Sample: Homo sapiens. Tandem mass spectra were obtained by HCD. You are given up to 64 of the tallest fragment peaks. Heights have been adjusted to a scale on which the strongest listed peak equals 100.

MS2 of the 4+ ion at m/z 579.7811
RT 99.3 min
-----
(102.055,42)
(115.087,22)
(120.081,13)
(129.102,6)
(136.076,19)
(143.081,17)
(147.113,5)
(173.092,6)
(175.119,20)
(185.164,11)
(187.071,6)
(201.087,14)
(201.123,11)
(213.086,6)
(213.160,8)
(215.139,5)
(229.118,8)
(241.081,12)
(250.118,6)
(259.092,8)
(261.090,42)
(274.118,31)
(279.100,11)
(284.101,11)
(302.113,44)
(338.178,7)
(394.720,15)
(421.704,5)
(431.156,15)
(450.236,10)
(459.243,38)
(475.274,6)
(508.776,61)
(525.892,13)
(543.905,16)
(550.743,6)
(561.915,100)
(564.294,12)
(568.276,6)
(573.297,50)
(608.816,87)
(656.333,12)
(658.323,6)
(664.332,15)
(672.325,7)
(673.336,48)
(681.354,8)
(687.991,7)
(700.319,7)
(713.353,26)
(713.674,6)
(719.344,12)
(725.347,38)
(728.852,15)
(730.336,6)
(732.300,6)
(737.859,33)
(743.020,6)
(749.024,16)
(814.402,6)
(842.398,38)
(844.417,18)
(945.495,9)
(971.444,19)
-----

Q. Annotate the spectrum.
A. 102.06 immonium E; 115.09 a2; 143.08 b2; 173.09 internal EA-CO; 175.12 y1; 187.07 internal EG; 201.09 internal EA; 201.12 internal EV-CO; 229.12 internal EV; 241.08 internal EE-H2O; 259.09 internal EE; 338.18 y6²⁺; 394.72 y7²⁺; 421.70 b8²⁺; 450.24 y8-H2O²⁺; 459.24 y8²⁺; 475.27 y4; 508.78 y9²⁺; 550.74 b10²⁺; 564.29 y10-H2O²⁺; 573.30 y10²⁺; 608.82 y11²⁺; 656.33 b6; 658.32 y6-NH3; 664.33 y12-H2O²⁺; 673.34 y12²⁺; 700.32 b13²⁺; 713.35 b7; 725.35 y19³⁺; 728.85 y13-H2O²⁺; 737.86 y13²⁺; 749.02 y20³⁺; 814.40 a8; 842.40 b8; 971.44 b9

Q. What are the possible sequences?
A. AALRDEGEEEAEVELAESGRR
Probability correct: 99%
Could also be: none